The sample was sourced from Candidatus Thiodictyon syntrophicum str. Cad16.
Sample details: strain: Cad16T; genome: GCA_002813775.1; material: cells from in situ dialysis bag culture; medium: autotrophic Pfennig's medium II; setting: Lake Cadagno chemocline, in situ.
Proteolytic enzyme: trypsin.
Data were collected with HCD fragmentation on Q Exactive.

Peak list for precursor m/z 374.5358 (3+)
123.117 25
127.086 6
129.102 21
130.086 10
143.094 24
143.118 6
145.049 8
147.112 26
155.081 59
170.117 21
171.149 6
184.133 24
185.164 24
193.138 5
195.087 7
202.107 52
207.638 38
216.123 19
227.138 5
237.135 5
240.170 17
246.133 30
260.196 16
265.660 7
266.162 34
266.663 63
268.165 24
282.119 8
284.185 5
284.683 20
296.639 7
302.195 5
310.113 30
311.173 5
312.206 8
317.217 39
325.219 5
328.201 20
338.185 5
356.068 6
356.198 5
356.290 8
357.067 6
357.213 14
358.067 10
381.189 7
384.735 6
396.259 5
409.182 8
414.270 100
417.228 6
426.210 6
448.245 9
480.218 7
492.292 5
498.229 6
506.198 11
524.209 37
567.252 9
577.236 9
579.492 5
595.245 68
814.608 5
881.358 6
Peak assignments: y_1 +K 147.112, y_2 +I 260.196, y_3 +G 317.217, y_4 +P 414.270, y_4^2+ 207.638, y_7^2+ +DAI 357.213, b_3 +N(+0.98)GH 310.113, b_4 +V 409.182, b_5 +D 524.209, b_6 +A 595.245, y_1-H2O 129.102, y_1-NH3 130.086, y_4-H2O 396.259, b_5-H2O 506.198, b_6-H2O 577.236, a_3 282.119, a_4 381.189, a_6 567.252, int. IPG 268.165
First choice: N(+0.98)GHVDAIPGIK
Posterior probability: 0.98
Next best: n/a
Mods: deamidation on N1
Intensity explained: 43%
Bonds covered: 8 of 10
From protein: Phosphate ABC transporter substrate-binding protein (THSYN_05760, A0A2K8U645)
Residues: 287-297
Taxon: Candidatus Thiodictyon
Measured neutral mass: 1120.586 Da